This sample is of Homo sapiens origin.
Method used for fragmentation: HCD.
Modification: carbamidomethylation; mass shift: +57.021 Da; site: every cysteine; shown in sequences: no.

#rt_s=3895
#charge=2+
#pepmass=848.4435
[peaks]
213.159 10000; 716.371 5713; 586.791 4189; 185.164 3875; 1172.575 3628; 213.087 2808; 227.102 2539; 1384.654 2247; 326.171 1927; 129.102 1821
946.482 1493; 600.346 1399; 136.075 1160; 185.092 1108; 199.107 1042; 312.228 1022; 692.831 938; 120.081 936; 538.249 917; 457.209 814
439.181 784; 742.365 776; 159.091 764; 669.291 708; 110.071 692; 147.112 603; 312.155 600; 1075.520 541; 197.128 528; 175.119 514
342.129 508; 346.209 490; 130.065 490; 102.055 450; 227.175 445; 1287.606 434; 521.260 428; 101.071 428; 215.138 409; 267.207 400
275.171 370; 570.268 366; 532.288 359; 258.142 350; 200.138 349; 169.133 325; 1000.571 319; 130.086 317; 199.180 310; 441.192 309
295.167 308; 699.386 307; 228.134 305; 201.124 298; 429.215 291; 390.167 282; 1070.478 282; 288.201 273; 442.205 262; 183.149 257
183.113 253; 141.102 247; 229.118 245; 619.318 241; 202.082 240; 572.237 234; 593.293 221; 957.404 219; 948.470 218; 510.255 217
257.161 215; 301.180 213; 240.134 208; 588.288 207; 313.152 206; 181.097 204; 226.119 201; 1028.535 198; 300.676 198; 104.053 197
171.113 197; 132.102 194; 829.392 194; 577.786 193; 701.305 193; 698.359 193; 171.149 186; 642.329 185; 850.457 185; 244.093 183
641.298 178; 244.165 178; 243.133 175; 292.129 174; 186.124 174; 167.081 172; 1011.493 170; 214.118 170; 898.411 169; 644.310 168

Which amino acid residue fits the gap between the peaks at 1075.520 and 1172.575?
Taking the difference yields 97.055, in agreement with proline (P), residue mass 97.053.

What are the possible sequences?
IVVPDPEVMPSWAQK - 99%

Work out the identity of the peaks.
immonium Q	101.071
immonium E	102.055
immonium M	104.053
y1-H2O	129.102
y1-NH3	130.086
y1	147.112
immonium W	159.091
int(PS-H2O)	167.081
int(VP-CO)	169.133
int(PS)	185.092
a2	185.164
int(VP)	197.128
int(PE-CO)	199.107
int(EV-CO)	201.124
int(PD)	213.087
b2	213.159
int(PE)	227.102
int(EV)	229.118
y2-H2O	257.161
y2-NH3	258.142
y2	275.171
int(VPD)	312.155
b3	312.228
int(PEV)	326.171
int(DPE)	342.129
y3	346.209
int(PDPE)	439.181
int(PSWA)	442.205
int(PEVM)	457.209
y4	532.288
int(PDPEV)	538.249
int(PSWAQ)	570.268
y10-H2O++	577.786
y10++	586.791
y5	619.318
int(PEVMPS)	641.298
y11++	644.310
int(PDPEVM)	669.291
y12++	692.831
y6-H2O	698.359
y6	716.371
y13++	742.365
y8	946.482
y9	1075.520
y10	1172.575
y11	1287.606
y12	1384.654

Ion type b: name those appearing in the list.
b2 and b3.